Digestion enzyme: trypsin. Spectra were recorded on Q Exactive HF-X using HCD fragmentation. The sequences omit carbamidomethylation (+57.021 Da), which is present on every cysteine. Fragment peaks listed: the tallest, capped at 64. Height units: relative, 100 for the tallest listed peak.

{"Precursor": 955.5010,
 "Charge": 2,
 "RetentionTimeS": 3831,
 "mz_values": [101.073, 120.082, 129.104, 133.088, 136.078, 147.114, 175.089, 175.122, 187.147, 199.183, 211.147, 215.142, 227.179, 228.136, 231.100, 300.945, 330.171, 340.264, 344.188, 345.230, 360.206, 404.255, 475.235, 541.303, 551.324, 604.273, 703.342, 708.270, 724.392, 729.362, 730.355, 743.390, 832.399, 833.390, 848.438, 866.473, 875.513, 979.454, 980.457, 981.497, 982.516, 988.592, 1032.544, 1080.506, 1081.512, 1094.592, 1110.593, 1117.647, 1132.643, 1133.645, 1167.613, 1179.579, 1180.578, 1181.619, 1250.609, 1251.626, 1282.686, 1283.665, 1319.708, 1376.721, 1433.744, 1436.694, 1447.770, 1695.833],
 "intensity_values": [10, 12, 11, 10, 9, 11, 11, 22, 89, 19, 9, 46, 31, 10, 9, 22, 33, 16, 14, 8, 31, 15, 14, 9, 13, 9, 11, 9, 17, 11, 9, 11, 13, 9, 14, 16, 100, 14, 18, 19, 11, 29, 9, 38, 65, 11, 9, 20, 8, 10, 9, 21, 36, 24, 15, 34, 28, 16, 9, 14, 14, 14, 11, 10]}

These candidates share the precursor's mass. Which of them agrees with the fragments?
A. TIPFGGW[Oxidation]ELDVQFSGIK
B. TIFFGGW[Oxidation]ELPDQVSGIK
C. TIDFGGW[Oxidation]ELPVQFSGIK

Pick C, TIDFGGW[Oxidation]ELPVQFSGIK. For the b and y ions, the match counts are 6 for A, 5 for B and 13 for C.

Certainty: 90%
Interpreted peaks: 875.51 [y8]; 187.15 [a2]; 215.14 [b2]; 330.17 [b3]; 988.59 [y9]; 1117.65 [y10]; 404.26 [y4]; 1376.72 [y12]; 1433.74 [y13]; 848.44 [y15²⁺]; 551.32 [y5]; 120.08 [imm(F)]; 147.11 [y1]; 129.10 [y1-H2O]; 1695.83 [y15]; 101.07 [imm(Q)]; 1319.71 [y11]